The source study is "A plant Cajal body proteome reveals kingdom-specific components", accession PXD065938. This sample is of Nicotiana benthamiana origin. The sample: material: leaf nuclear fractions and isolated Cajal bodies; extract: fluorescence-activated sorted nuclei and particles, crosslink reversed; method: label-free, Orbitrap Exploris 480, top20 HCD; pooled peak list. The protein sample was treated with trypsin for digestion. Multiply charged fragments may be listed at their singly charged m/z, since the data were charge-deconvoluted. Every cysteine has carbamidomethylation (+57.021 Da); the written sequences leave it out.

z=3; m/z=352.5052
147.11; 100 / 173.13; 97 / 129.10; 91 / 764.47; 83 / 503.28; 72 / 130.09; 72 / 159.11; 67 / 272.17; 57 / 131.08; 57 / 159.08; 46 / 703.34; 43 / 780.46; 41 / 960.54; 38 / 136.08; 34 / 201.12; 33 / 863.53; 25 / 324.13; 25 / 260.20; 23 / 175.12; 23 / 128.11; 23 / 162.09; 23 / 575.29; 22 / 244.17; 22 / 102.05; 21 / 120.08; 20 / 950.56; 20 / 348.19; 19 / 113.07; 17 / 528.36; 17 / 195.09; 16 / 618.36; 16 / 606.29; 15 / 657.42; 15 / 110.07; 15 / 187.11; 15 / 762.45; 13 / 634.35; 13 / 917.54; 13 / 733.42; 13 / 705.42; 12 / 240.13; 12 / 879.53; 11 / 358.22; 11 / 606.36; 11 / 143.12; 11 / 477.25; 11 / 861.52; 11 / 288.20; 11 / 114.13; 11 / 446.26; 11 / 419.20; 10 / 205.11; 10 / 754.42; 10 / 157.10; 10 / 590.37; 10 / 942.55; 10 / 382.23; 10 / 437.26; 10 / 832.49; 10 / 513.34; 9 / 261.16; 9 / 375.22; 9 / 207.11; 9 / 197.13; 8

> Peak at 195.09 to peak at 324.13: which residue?
Here the gap is 129.04, a match for glutamate (E) with its residue mass of 129.04.

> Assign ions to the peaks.
147.11 (y1 +K) | 260.20 (y2 +L) | 375.22 (y3 +D) | 195.09 (b2 +GH) | 324.13 (b3 +E) | 129.10 (y1-H2O) | 130.09 (y1-NH3) | 419.20 (b4-H2O) | 102.05 (immonium E) | 110.07 (immonium H)

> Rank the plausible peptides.
GHELDEDLK - fairly high

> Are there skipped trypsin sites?
No site was missed.